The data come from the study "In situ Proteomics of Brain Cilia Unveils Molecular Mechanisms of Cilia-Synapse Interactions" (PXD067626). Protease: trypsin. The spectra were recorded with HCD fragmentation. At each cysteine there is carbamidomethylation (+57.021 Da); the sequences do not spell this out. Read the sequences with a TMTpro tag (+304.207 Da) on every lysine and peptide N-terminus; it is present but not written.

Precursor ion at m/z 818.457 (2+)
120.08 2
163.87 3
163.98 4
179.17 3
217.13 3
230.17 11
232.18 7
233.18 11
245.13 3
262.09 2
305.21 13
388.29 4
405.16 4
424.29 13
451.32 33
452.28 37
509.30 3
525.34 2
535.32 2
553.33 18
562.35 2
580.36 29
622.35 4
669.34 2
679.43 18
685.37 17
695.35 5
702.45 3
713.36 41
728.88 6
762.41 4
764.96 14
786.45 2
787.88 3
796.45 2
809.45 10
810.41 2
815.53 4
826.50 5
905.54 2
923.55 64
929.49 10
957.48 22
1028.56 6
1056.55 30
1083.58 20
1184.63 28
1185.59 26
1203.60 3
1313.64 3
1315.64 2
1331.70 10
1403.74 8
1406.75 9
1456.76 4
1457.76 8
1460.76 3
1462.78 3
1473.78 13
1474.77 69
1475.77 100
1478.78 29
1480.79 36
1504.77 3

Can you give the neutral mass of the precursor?
Neutral mass = 2 × (m/z − 1.00728) = 1634.899 Da.

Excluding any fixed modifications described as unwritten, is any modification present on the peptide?
None to report.

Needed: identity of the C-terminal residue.
K = lysine.

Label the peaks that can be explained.
y1 +K = 451.32; y2 +E = 580.36; y3 +V = 679.43; y4 +F = 826.50; y5 +P = 923.55; y6 +C = 1083.58; y7 +T = 1184.63; b1 +F = 452.28; b2 +T = 553.33; b3 +C = 713.36; b4 +P = 810.41; b5 +F = 957.48; b6 +V = 1056.55; b7 +E = 1185.59; y2-H2O = 562.35; y5-H2O = 905.54; b2-H2O = 535.32; b3-H2O = 695.35; a1 = 424.29; a2 = 525.34; a3 = 685.37; a5 = 929.49; a6 = 1028.56; precursor-H2O(2+) = 809.45; internal PF-CO = 217.13; internal PF = 245.13; internal TC = 262.09; internal CPF = 405.16; immonium F = 120.08; whole tag = 305.21

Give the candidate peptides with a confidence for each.
FTCPFVEK (0.99)

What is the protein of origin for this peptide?
Membrane-associated phosphatidylinositol transfer protein 2 (Pitpnm2, Q6ZPQ6), residues 99 to 106.